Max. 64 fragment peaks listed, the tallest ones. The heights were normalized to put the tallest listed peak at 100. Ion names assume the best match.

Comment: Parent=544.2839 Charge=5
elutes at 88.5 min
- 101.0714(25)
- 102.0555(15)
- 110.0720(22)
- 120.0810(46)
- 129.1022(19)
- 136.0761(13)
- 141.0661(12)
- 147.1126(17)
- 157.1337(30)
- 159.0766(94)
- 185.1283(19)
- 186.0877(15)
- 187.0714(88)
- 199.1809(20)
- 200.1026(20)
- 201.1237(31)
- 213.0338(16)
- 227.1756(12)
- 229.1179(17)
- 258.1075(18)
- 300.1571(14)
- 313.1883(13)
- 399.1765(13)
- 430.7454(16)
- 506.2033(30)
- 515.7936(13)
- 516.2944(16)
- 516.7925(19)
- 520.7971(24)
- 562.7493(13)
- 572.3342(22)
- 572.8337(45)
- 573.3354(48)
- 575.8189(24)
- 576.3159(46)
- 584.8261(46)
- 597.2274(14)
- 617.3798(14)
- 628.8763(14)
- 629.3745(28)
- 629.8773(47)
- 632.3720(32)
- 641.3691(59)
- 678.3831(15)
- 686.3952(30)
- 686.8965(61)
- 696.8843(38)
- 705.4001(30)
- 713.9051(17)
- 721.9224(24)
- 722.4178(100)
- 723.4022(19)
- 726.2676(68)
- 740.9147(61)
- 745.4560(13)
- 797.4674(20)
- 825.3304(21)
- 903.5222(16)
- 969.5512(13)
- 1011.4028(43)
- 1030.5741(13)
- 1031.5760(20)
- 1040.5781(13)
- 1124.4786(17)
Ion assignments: 101.0714 -> Imm-Q; 102.0555 -> Imm-E; 110.0720 -> Imm-H; 129.1022 -> y1-H2O; 147.1126 -> y1; 300.1571 -> internal-EVA; 313.1883 -> internal-LAQ; 506.2033 -> b9 2+; 520.7971 -> y9 2+; 562.7493 -> b10 2+; 575.8189 -> y10-H2O 2+; 576.3159 -> y10-NH3 2+; 584.8261 -> y10 2+; 597.2274 -> b5; 632.3720 -> y5; 641.3691 -> y11 2+; 696.8843 -> y12-NH3 2+; 705.4001 -> y12 2+; 726.2676 -> b6; 740.9147 -> y13 2+; 745.4560 -> y6; 797.4674 -> y14 2+; 825.3304 -> b7; 969.5512 -> y8; 1011.4028 -> b9; 1040.5781 -> y9; 1124.4786 -> b10
Ranking:
* SNHEEEVADLLAQIQASHITVERK, probability 0.99
Modified residues: none | Theoretical neutral mass: 2716.3780 Da | Precursor error: +1.9 ppm | Share of listed intensity explained: 41% | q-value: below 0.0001 | Measured neutral mass: 2716.383 Da | Stretches of unproven order: S1-E5, A8-D9, S17-H18, T20-R23

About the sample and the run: Sample species: Mus musculus. Recorded for this sample: strain: C57BL/10J; extract: SDS lysate, MED FASP LysC and trypsin digest. Protease for the digest: trypsin. Which instrument and fragmentation? Q Exactive HF and HCD.